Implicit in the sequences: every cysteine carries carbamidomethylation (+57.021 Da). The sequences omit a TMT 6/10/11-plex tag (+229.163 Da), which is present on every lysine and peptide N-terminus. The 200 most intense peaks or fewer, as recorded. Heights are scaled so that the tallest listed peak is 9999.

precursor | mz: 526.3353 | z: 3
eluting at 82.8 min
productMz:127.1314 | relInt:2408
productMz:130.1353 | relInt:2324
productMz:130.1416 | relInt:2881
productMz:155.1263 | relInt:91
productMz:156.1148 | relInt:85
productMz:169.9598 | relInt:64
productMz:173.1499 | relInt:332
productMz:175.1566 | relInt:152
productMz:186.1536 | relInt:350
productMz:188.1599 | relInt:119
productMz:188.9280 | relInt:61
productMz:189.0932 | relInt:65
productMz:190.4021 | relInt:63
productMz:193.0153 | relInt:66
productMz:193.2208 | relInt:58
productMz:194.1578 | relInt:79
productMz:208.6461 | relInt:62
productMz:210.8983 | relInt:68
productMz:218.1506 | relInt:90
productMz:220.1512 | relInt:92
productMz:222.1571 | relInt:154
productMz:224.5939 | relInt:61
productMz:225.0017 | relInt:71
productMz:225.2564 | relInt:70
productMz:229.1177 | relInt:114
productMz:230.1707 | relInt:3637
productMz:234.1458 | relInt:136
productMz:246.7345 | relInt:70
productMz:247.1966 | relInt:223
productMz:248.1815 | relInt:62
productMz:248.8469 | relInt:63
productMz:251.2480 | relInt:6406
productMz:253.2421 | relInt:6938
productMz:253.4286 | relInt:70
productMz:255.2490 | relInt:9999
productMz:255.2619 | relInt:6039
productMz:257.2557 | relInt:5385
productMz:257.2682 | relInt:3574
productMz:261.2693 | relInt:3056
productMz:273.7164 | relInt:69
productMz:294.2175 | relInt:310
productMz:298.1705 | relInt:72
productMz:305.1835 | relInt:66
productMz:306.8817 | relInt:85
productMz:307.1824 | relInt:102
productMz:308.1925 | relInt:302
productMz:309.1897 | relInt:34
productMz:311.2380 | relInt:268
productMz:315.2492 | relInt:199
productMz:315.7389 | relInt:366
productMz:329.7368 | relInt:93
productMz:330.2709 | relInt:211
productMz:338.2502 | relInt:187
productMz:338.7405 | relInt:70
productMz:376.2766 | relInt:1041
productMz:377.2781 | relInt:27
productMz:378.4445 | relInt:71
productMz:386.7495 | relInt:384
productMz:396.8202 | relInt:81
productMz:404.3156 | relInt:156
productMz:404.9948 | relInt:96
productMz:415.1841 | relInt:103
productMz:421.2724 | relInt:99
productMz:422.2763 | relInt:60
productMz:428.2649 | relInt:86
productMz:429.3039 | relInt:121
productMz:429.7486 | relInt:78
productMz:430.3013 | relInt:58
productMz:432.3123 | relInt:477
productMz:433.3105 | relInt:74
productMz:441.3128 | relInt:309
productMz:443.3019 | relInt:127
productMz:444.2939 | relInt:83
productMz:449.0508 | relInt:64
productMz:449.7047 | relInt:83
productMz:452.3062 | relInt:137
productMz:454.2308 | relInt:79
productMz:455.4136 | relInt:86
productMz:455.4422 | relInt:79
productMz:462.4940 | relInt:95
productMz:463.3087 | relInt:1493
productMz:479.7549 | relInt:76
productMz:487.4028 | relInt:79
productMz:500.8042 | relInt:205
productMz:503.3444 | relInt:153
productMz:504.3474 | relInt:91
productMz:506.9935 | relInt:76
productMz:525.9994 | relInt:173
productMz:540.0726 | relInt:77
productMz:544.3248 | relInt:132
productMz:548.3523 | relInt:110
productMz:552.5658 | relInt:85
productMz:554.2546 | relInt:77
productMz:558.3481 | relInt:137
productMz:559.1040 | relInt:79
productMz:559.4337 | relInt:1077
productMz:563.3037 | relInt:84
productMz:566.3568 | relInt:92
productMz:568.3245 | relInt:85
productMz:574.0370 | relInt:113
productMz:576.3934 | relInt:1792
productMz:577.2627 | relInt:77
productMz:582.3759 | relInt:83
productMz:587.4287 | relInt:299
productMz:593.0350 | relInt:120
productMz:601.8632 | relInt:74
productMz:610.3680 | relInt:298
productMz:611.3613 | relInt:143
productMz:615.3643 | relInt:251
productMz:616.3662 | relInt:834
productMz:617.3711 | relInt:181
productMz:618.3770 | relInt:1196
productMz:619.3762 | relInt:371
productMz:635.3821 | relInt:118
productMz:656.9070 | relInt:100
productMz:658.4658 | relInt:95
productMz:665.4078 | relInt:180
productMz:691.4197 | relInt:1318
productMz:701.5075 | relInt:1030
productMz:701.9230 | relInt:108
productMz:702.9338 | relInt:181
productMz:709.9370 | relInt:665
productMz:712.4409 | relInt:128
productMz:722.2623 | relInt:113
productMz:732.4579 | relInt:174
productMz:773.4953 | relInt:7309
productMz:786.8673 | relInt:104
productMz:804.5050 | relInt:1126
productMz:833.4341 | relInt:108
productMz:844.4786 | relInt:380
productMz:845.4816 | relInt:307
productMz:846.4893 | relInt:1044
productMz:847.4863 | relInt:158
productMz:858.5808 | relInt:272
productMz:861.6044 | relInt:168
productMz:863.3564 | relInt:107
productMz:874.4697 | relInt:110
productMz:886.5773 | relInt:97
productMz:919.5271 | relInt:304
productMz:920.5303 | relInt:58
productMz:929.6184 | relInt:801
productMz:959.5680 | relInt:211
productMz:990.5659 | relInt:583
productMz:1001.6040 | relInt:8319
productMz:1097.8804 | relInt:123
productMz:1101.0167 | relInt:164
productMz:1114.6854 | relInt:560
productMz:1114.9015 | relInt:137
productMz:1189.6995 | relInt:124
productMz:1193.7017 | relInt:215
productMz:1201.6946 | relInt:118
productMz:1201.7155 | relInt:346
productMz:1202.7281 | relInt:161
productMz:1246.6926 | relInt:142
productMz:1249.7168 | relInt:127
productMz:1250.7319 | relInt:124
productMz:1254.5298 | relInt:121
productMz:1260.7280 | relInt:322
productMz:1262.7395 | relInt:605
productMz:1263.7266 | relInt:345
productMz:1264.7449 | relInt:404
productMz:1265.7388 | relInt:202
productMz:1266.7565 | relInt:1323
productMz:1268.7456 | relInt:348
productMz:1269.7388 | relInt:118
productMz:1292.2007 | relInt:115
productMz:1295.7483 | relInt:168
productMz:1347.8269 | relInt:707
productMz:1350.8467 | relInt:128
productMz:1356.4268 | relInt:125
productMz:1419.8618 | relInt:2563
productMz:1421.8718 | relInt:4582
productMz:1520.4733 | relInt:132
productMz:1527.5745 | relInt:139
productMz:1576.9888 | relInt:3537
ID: KADIDLSK
Assignment confidence: very strong, 99%
Mods: only the fixed ones
Calculated mass: 1575.9804 Da
Precursor mass error: +2.3 ppm
Intensity explained: 36%
Protein's organism: Cyprinodon variegatus
Neutral mass: 1575.984 Da
Order not fixed by the main ion series: none
Assignments:
127.1314,reporter ion
130.1353,reporter ion
130.1416,reporter ion
230.1707,tag ion
294.2175,b1^2+
307.1824,y6^3+
329.7368,b2^2+
376.2766,y1
377.2781,y1 iso1
415.1841,int(ADID)
463.3087,y2
559.4337,a1
576.3934,y3
587.4287,b1
658.4658,b2
691.4197,y4
773.4953,b3
804.5050,y5
858.5808,a4
886.5773,b4
919.5271,y6
920.5303,y6 iso1
990.5659,y7
1001.6040,b5
1114.6854,b6
1201.7155,b7
1202.7281,b7 iso1
1576.9888,precursor

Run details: Biological source: Cyprinodon variegatus. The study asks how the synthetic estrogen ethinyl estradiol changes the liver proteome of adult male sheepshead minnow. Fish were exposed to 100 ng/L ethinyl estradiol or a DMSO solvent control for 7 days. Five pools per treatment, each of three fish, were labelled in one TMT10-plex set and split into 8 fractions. Conditions of this sample: run type: fraction series; material: liver; sex: male; TMT mix: 5 ethinyl estradiol 100 ng/L pools and 5 solvent control (DMSO) pools; time: 7 days exposure. Peptides were generated by digestion with trypsin. For these measurements the instrument was LTQ Orbitrap Elite.